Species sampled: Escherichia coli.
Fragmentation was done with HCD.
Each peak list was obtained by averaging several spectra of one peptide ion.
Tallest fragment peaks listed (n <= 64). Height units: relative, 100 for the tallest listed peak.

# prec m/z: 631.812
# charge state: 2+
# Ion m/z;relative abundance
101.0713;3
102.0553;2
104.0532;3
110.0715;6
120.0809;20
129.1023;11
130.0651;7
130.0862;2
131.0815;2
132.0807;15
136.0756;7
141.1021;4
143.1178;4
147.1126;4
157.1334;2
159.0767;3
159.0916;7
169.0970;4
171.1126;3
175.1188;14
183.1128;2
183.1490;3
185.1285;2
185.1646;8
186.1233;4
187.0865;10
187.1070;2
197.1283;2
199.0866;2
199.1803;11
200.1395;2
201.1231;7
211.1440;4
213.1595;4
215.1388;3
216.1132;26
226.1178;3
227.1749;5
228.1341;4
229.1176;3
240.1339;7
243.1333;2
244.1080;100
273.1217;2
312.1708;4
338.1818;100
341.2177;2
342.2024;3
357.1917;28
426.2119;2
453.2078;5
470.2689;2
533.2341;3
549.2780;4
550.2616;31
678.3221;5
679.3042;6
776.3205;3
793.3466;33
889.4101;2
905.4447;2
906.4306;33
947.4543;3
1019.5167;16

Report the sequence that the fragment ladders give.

Precursor m/z = 631.812, charge = 2+, neutral mass = 1261.609 Da.

The y-ion series, read from the C-terminus, with a start of 19.018 (water plus a proton):
y1 175.1188: +156.1010 = R
y2 338.1818: +163.0630 = Y
y3 453.2078: +115.0260 = tentatively D
y4 550.2616: +97.0538 = P
y5 679.3042: +129.0426 = E
y6 793.3466: +114.0424 = N
y7 906.4306: +113.0840 = L/I
y8 1019.5167: +113.0861 = L/I
Going from the last y ion to the whole peptide (MH+): 243.10 = a gap consistent with D + Q, or E + N, or G + W

Take a proton (1.007) as the start and read the b series from the N-terminus:
b2 244.1080: +243.1007 = a gap consistent with D + Q, or E + N, or G + W
b3 357.1917: +113.0837 = L/I

Putting the steps together: [243.1007 Da]LLNEP[115.0260 Da]YR. This is not a full sequence. Mass does not tell L from I, so L stands for either.

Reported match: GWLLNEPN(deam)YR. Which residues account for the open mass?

Gap 243.1007 -> GW (243.101)
Gap 115.0260 -> N(deam) (115.027)
Total: 1261.609 Da calculated, 1261.609 Da from the precursor.

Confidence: near certain
Marked peaks: 102.0553 [immonium E]; 136.0756 [immonium Y]; 159.0916 [immonium W]; 175.1188 [y1]; 199.1803 [internal LL-CO]; 200.1395 [internal LN-CO]; 216.1132 [a2]; 227.1749 [internal LL]; 228.1341 [internal LN]; 244.1080 [b2]; 338.1818 [y2]; 341.2177 [internal LLN]; 357.1917 [b3]; 453.2078 [y3]; 533.2341 [y4-NH3]; 550.2616 [y4]; 679.3042 [y5]; 776.3205 [y6-NH3]; 793.3466 [y6]; 889.4101 [y7-NH3]; 906.4306 [y7]; 1019.5167 [y8]